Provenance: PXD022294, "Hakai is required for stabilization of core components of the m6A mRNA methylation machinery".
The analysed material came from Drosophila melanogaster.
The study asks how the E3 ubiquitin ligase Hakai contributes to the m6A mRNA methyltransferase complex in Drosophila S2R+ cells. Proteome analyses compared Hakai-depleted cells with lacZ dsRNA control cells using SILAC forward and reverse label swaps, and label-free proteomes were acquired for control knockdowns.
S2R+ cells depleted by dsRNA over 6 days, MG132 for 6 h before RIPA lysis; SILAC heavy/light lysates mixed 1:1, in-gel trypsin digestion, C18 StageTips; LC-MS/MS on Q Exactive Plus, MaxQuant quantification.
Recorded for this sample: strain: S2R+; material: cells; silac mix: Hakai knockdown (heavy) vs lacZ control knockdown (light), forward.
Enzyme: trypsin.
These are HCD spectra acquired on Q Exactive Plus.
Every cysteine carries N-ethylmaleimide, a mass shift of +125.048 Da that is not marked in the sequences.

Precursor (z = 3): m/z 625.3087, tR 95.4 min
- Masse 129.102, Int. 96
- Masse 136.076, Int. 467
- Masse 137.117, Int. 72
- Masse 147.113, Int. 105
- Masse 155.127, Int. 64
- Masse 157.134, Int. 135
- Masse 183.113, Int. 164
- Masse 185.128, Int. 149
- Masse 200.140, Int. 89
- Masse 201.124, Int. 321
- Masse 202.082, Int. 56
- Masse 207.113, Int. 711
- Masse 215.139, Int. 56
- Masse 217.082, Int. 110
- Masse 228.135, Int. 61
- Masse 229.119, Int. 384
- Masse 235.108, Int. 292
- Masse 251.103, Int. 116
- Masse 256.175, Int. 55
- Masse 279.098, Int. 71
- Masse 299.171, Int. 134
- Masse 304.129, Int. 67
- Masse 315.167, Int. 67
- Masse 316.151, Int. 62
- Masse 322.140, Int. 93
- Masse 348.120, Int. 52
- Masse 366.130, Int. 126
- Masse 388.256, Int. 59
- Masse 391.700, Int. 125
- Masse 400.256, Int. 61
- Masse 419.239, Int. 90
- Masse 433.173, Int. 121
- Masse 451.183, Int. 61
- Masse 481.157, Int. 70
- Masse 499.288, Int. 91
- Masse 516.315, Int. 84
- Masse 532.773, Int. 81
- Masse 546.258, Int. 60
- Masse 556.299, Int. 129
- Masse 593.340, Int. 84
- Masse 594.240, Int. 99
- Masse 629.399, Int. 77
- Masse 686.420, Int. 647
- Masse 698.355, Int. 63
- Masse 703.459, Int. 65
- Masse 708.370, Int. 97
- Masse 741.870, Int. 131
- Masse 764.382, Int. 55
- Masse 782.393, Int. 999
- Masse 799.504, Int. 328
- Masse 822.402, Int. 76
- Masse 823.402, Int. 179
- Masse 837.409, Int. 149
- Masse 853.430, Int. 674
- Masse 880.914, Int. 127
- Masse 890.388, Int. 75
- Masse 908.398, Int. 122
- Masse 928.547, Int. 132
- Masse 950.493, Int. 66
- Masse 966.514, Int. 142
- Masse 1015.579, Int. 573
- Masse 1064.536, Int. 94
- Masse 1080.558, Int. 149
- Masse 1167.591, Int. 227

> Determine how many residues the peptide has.
Its length is 16 residues.

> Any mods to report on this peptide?
Yes, a heavy SILAC label on K16.

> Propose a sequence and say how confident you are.
1. IDYSDLSNIAPEHYTK(+8.01)	99%

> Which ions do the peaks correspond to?
782.393: y6 | 853.430: y7 | 136.076: imm. Y | 229.119: b2 | 201.124: a2 | 1167.591: y10 | 823.402: y14++ | 1080.558: y9 | 185.128: IA internal | 966.514: y8 | 157.134: IA-CO internal | 299.171: NIA internal | 741.870: y13++ | 556.299: y4 | 880.914: y15++ | 366.130: DYS internal | 391.700: y6++ | 908.398: b8 | 251.103: YS internal | 594.240: b5 | 419.239: y3 | 200.140: NI-CO internal | 890.388: b8-H2O | 137.117: y1-H2O | 279.098: DY internal | 481.157: DYSD internal | 315.167: LSN internal | 155.127: y1 | 698.355: y12++ | 316.151: SDL internal | 228.135: NI internal | 202.082: SN internal | 256.175: y2 | 764.382: y6-H2O | 348.120: DYS-H2O internal

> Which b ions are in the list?
b2, b5 and b8.